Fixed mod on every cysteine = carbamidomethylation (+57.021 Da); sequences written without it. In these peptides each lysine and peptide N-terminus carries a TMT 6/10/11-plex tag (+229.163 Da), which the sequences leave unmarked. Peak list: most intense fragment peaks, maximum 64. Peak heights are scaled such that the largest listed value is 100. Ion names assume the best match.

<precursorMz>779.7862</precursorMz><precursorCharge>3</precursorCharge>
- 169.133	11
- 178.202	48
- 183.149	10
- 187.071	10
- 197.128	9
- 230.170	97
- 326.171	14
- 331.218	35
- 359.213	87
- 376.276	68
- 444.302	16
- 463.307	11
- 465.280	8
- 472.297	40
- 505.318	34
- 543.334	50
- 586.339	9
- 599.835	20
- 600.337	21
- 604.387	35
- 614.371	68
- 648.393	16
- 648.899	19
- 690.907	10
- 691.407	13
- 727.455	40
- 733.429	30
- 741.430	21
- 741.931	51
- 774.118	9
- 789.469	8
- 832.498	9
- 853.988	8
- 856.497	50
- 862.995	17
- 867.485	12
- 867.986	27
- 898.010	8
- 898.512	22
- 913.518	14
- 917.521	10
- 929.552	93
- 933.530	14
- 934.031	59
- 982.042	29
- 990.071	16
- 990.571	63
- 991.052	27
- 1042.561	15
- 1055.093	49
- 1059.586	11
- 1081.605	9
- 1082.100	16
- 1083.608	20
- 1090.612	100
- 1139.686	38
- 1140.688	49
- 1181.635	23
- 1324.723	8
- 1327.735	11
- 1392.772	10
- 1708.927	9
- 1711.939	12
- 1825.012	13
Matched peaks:
mz,ion
169.133,internal PV-CO
187.071,internal EG
197.128,internal PV
230.170,tag ion
326.171,internal PVE
331.218,a1
359.213,b1
376.276,y1
444.302,a2
465.280,y6++
472.297,b2
505.318,y2
543.334,b3
599.835,b9++
600.337,b9++ iso1
604.387,y3
614.371,b4
648.393,y9++
648.899,y9++ iso1
727.455,b5
733.429,y4
741.430,y11++
774.118,prec-NH3+++
832.498,y5
856.497,b6
867.485,b14++
898.010,y14++
913.518,b7
929.552,y6
933.530,y15++
990.071,y16++
1042.561,b8
1139.686,y8
1140.688,y8 iso1
1181.635,b9-NH3
Best match: EIAALEGERPLPVEVEK [high, 99%]
PTMs: only the fixed ones
Matched intensity: 61%
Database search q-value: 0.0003
From protein: Hepatoma-derived growth factor (Hdgf, P51859)
Taxon: Mus musculus
Precursor neutral mass: 2336.337 Da

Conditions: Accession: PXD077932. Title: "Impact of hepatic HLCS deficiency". Origin (species): Mus musculus. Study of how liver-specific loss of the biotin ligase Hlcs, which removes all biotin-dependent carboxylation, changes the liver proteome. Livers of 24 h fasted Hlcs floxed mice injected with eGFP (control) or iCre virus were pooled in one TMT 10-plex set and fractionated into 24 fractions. Sample conditions: run type: fraction series; material: liver; genotype: Hlcs floxed; time: 24 h fasted; tmt mix: eGFP-injected control and iCre-injected Hlcs liver knockout; fraction: 15. Proteolysis was carried out with trypsin. Recorded with HCD fragmentation (instrument: Orbitrap Fusion Lumos).